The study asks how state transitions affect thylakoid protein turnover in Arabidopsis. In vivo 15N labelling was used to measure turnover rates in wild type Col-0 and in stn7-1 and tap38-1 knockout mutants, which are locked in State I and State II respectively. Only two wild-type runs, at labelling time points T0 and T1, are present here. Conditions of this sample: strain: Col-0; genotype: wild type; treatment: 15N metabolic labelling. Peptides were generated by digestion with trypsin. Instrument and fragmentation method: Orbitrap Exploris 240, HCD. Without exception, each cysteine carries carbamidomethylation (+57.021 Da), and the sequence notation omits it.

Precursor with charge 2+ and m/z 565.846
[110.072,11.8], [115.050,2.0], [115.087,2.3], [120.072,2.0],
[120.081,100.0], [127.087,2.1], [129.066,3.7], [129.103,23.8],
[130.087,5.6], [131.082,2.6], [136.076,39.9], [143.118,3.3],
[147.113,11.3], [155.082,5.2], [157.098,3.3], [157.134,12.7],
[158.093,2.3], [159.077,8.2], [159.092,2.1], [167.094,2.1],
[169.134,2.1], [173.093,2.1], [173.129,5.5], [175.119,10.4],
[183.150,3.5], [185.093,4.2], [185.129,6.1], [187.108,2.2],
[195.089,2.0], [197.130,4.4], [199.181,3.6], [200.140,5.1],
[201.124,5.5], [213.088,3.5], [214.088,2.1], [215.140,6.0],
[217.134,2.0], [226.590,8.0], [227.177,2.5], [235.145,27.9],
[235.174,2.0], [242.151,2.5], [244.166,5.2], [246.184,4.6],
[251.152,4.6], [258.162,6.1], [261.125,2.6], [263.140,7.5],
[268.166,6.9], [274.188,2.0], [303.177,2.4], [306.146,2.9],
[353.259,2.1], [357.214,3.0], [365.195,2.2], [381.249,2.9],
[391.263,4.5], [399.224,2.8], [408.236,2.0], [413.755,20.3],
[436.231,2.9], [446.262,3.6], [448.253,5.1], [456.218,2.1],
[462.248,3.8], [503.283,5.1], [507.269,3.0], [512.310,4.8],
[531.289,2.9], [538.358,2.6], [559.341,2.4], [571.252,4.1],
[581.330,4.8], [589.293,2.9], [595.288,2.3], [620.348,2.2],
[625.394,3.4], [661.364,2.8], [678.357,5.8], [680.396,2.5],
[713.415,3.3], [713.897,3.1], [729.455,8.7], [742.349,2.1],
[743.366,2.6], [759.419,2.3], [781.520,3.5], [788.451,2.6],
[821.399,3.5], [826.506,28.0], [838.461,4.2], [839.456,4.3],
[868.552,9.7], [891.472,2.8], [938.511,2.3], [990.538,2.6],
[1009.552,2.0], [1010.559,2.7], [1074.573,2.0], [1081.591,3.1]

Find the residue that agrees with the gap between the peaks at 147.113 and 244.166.
Gap: 97.053 | Match: proline (P) | Residue mass: 97.053

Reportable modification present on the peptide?
No, there is none to report.

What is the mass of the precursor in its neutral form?
Taking the proton mass 1.00728 off the m/z and then multiplying by 2 gives 1129.677 Da.

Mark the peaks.
- y1 +K, 147.113
- y2 +P, 244.166
- y7, 781.520
- y7++, 391.263
- y8 +S, 868.552
- b2 +YV, 263.140
- y1-H2O, 129.103
- y1-NH3, 130.087
- a2, 235.145
- immonium Y, 136.076

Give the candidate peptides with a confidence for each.
YVSPTLLLPK, probability 0.98
Another precursor seems to contribute: LAGLGHAAFLFM[Oxidation]TTAR, 3+, precursor 564.97. Ions: y1 175.119, b2 185.129, b3 242.151, y4 448.253, y5 595.288, b7 620.348, b9 838.461